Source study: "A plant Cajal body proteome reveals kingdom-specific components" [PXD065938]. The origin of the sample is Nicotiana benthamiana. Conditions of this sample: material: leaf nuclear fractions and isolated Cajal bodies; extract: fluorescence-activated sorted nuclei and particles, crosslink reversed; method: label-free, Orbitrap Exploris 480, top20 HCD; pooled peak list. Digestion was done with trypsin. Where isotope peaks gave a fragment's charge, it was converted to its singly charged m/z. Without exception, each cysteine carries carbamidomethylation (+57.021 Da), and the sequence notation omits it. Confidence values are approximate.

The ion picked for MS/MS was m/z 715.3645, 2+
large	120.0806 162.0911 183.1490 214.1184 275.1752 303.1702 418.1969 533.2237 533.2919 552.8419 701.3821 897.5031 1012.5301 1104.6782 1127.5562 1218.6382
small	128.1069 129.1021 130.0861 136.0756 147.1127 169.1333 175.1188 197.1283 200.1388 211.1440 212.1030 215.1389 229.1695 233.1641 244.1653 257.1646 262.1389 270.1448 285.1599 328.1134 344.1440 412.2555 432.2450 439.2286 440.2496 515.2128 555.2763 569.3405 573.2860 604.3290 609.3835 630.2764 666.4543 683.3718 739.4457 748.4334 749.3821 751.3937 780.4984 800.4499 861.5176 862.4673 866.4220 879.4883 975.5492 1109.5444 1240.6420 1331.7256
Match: (ac)-FIDDPVPATGLDK (prob. 85%)
Calculated monoisotopic mass: 1428.7137 Da; Error: +0.5 ppm; Bonds covered: 11 of 12; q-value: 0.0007; Precursor neutral mass: 1428.714 Da
Assigned peaks:
ion	m/z
Imm-F	120.08
y(1)-H2O	129.10
y(1)-NH3	130.09
y(1)	147.11
a(1)	162.09
int PV-CO	169.13
int PV	197.13
y(2)	262.14
int PAT	270.14
a(2)	275.18
b(2)-H2O	285.16
b(2)	303.17
int DDP	328.11
int IDD	344.14
b(3)	418.20
y(4)	432.25
y(9)-H2O^2	440.25
b(4)-H2O	515.21
b(4)	533.22
y(5)	533.29
y(11)-H2O^2	555.28
y(6)	604.33
b(5)	630.28
y(7)-H2O	683.37
y(7)	701.38
y(8)	800.45
y(9)-H2O	879.49
y(9)	897.50
y(10)	1012.53
y(11)-H2O	1109.54
y(11)	1127.56
y(12)	1240.64